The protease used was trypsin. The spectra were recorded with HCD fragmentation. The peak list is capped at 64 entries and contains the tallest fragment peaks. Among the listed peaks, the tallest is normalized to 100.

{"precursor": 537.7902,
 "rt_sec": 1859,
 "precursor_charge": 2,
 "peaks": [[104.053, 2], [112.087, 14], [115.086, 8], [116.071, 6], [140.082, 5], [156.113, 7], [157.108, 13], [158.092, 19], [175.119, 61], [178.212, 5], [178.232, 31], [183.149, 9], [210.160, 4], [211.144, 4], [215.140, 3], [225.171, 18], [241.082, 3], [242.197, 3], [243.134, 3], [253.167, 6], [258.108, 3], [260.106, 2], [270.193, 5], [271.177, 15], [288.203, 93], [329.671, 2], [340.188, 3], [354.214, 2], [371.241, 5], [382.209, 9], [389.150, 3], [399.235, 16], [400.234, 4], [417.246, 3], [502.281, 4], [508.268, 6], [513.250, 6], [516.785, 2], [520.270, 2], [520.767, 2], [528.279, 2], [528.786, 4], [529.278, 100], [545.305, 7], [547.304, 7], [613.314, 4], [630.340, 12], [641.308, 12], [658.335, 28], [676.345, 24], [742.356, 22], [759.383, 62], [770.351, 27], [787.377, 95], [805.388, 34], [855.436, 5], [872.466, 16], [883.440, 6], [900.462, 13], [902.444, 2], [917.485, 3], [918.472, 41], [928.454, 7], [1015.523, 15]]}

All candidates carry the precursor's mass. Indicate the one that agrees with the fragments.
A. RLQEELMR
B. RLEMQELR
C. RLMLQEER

Option B: RLEMQELR.

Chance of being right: 0.99
Annotated peaks: 104.053 M immonium, 112.087 R-NH3 immonium, 157.108 y1-H2O, 158.092 y1-NH3, 175.119 y1, 215.140 internal LE-CO, 242.197 a2, 243.134 internal LE, 253.167 b2-NH3, 258.108 internal QE, 260.106 internal MQ, 270.193 b2, 271.177 y2-NH3, 288.203 y2, 329.671 b5++, 371.241 a3, 382.209 b3-NH3, 389.150 internal EMQ, 399.235 b3, 417.246 y3, 513.250 b4-NH3, 528.279 y4-NH3, 528.786 precursor-H2O++, 529.278 precursor-NH3++, 545.305 y4, 630.340 a5, 641.308 b5-NH3, 658.335 b5, 676.345 y5, 759.383 a6, 770.351 b6-NH3, 787.377 b6, 805.388 y6, 872.466 a7, 883.440 b7-NH3, 900.462 b7, 918.472 y7